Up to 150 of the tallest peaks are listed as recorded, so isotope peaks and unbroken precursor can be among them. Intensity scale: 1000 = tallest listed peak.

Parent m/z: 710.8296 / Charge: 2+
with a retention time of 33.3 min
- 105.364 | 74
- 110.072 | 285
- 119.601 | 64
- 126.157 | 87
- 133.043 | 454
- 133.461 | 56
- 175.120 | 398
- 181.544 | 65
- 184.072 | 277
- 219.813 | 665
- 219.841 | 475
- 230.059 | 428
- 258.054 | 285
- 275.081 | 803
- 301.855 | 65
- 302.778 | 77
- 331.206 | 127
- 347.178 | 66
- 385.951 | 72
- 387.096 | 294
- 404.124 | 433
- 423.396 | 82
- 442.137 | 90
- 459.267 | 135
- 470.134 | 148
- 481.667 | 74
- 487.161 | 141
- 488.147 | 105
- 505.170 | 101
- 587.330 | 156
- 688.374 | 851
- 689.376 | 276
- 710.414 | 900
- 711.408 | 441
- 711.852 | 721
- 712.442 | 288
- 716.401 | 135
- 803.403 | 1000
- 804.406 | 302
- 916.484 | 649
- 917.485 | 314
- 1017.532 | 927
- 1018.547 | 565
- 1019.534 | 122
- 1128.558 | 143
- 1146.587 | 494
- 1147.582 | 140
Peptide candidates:
  C[Carbamidomethyl]NETLDTQQK[Formyl]R	0.90
Formula: C55H93N19O23S
Monoisotopic mass: 1419.6412 Da
Precursor mass error: +2.4 ppm
Intensity explained: 57%
Bonds covered: 9 of 10
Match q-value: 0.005
Peak identities: a1 = 133.043 | y1 = 175.120 | b2-NH3 = 258.054 | b2 = 275.081 | y2 = 331.206 | b3-NH3 = 387.096 | b3 = 404.124 | y3 = 459.267 | b4-H2O = 487.161 | b4-NH3 = 488.147 | b4 = 505.170 | y4 = 587.330 | y5 = 688.374 | y5 isotope = 689.376 | y6 = 803.403 | y6 isotope = 804.406 | y7 = 916.484 | y7 isotope = 917.485 | y8 = 1017.532 | y9-H2O = 1128.558 | y9 = 1146.587 | y9 isotope = 1147.582

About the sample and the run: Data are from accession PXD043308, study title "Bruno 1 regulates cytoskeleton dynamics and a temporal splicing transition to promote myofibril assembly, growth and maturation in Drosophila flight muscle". The sample analysed here came from Drosophila melanogaster. Recorded for this sample: material: flight muscle. Protein digestion was performed with trypsin. Fragmentation by HCD; spectra measured on Q Exactive HF.